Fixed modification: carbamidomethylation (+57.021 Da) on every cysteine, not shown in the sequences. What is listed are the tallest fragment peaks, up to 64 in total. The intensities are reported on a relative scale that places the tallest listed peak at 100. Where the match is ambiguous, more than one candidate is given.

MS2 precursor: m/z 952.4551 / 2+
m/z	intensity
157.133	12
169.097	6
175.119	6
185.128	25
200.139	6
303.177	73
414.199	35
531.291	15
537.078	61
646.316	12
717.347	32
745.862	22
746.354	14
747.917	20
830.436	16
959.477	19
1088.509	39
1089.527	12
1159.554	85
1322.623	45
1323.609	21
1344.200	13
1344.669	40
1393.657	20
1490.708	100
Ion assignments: 157.133 [a2], 169.097 [internal PA], 175.119 [y1], 185.128 [b2], 303.177 [y2], 414.199 [b4], 531.291 [y4], 646.316 [y5], 717.347 [y6], 745.862 [y13 2+], 830.436 [y7], 959.477 [y8], 1159.554 [y10], 1322.623 [y11], 1393.657 [y12], 1490.708 [y13]
Best hit: LANDPAYAEELADLDQR
Reliability: 99%
Modifications: none
Matched intensity: 70%
Species: Pseudomonas putida
Residues whose order the peaks leave open: L1-A2, N3-D4, A8-E9, L14-D15

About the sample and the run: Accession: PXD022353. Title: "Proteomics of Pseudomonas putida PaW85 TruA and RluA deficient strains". The material is from Pseudomonas putida KT2440. Recorded for this sample: strain: PaW85 (KT2440 isogenic); material: whole cells; genotype: wild type; medium: M9 glucose + casamino acids; time: mid-log phase. Digestion of the proteins employed trypsin. Data acquired on LTQ Orbitrap XL.